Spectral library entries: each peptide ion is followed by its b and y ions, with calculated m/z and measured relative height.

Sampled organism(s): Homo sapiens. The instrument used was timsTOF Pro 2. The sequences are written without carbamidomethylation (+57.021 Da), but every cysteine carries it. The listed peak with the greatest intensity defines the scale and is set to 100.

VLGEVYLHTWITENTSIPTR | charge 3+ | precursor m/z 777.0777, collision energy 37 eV
213.160	33	b2
270.181	24	b3
373.219	100	y3
399.224	49	b4
486.303	41	y4
498.292	14	b5
506.777	5	b9^2
509.762	24	y9^2
566.304	13	y10^2
573.336	47	y5
599.816	22	b10^2
656.358	11	b11^2
674.383	48	y6
771.404	16	b13^2
774.440	5	b7
778.397	27	y13^2
788.426	42	y7
834.939	23	y14^2
911.499	23	b8
916.471	65	y15^2
917.469	11	y8
966.005	13	y16^2
1018.516	13	y9
1030.526	13	y17^2
1059.037	42	y18^2
1115.579	33	y19^2
1131.600	12	y10
1198.625	24	b10
1317.680	11	y11
1418.727	13	y12

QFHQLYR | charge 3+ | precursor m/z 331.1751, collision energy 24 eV
276.134	95	b2
338.182	68	y2
413.193	100	b3
579.325	69	y4
716.384	76	y5

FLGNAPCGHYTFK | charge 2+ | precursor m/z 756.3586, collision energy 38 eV
261.160	64	b2
294.181	58	y2
318.181	13	b3
395.229	74	y3
432.224	32	b4
503.261	100	b5
558.292	64	y4
695.351	60	y5
752.373	82	y6
912.403	60	y7
954.425	13	b9
1009.456	82	y8
1080.493	17	y9
1251.557	71	y11

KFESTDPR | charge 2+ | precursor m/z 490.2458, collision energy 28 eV
272.172	100	y2
387.199	4	y3
405.213	13	b3
492.245	11	b4
575.278	38	y5
593.293	14	b5
704.321	13	y6
708.320	56	b6
851.389	9	y7